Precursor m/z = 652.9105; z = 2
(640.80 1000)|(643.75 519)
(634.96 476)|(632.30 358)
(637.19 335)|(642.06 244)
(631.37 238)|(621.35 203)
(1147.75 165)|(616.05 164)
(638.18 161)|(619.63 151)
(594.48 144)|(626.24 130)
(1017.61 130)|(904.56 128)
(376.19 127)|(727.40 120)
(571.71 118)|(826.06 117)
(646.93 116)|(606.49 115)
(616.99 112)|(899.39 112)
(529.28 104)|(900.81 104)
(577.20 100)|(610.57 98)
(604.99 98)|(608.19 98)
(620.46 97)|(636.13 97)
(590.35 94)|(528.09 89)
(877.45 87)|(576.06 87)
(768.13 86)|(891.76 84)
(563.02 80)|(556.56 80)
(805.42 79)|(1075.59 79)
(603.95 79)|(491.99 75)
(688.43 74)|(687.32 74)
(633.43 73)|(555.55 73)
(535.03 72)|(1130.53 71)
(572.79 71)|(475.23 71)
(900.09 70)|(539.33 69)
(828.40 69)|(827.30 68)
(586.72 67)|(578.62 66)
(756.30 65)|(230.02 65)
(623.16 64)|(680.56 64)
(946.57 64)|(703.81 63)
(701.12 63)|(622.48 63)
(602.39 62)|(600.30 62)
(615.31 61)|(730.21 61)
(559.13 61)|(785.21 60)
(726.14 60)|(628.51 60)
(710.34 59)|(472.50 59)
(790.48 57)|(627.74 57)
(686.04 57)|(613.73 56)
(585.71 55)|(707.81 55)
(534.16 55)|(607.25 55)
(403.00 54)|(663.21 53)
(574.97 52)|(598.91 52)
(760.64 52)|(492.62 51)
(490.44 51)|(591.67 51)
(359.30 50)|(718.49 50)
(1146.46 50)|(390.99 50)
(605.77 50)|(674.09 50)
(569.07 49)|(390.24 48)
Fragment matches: 946.57 [y7+]; 359.30 [b1+ +[TMT6plex]-E]; 529.28 [b2+ +K[Acetyl]]; 805.42 [b4+ +IY]; 904.56 [b5+ +V]; 1017.61 [b6+ +L]; 643.75 [prec-H2O++]
Candidates:
#1 [TMT6plex]-EK[Acetyl]IYVLLR - 90%
Modified residues: a TMT 6/10/11-plex tag on the N-terminus and acetylation on K2; Mass error: -0.2 ppm; Share of listed intensity explained: 10%; Bond coverage: 5 of 7; Neutral mass: 1303.806 Da

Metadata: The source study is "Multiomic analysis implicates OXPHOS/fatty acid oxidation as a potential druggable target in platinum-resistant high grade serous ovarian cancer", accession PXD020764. The biological source of the sample is Homo sapiens. The protease here was trypsin. Note that the data were acquired on Orbitrap Fusion with CID fragmentation. MS2 resolution: low (0.5 m/z tolerance).